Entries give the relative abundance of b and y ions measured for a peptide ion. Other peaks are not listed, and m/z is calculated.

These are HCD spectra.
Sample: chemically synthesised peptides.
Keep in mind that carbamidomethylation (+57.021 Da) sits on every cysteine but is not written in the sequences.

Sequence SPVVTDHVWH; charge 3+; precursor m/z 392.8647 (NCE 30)
156.077, 10000 [y1+] / 185.092, 3201 [b2+] / 284.160, 700 [b3+] / 289.645, 2900 [y4++]
342.156, 5298 [y2+] / 347.159, 1600 [y5++] / 397.683, 6499 [y6++] / 441.224, 2500 [y3+]
447.217, 9902 [y7++] / 496.751, 3401 [y8++] / 545.277, 500 [y9++] / 578.283, 2100 [y4+]
693.310, 2000 [y5+] / 794.358, 5698 [y6+] / 893.426, 1500 [y7+]

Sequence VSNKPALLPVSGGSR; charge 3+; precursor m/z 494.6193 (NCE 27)
187.108, 300 [b2+] / 319.172, 200 [y3+] / 330.177, 10000 [y7++] / 355.713, 400 [b7++]
376.194, 1400 [y4+] / 386.719, 600 [y8++] / 412.255, 500 [b8++] / 429.246, 200 [b4+]
460.782, 800 [b9++] / 463.226, 6802 [y5+] / 562.294, 2100 [y6+] / 597.336, 400 [b6+]
648.375, 200 [y13++] / 659.347, 9702 [y7+] / 691.891, 400 [y14++] / 710.420, 4700 [b7+]
772.431, 200 [y8+] / 823.504, 4199 [b8+] / 1053.605, 200 [y11+]

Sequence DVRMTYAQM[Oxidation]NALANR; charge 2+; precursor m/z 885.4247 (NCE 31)
175.119, 1428 [y1+] / 371.204, 714 [b3+] / 649.287, 714 [b11++] / 827.911, 10000 [y14++]

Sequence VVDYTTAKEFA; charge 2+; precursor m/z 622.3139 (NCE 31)
199.144, 10000 [b2+] / 237.123, 2500 [y2+] / 314.171, 8799 [b3+] / 366.166, 400 [y3+]
465.732, 200 [y8++] / 477.234, 800 [b4+] / 494.261, 4399 [y4+] / 504.256, 800 [b9++]
565.298, 3000 [y5+] / 572.780, 200 [y10++] / 578.282, 900 [b5+] / 666.346, 3501 [y6+]
750.367, 400 [b7+] / 767.393, 4099 [y7+] / 878.462, 200 [b8+] / 930.457, 2400 [y8+]
1007.504, 2200 [b9+] / 1045.484, 6602 [y9+] / 1144.552, 900 [y10+] / 1154.573, 200 [b10+]

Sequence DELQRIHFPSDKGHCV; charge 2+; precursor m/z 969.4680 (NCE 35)
245.077, 2942 [b2+] / 278.117, 6470 [y2+] / 358.161, 2354 [b3+] / 415.176, 9707 [y3+]
472.197, 4707 [y4+] / 486.219, 883 [b4+] / 600.292, 9414 [y5+] / 642.321, 8530 [b5+]
715.319, 1765 [y6+] / 755.405, 3530 [b6+] / 762.384, 1177 [b13++] / 802.351, 2354 [y7+]
830.913, 4412 [b14++] / 847.433, 2059 [y14++] / 892.464, 10000 [b7+] / 899.404, 10000 [y8+]
910.928, 2059 [b15++] / 1039.532, 9707 [b8+] / 1046.472, 2942 [y9+] / 1183.531, 1177 [y10+]
1338.644, 6470 [b11+]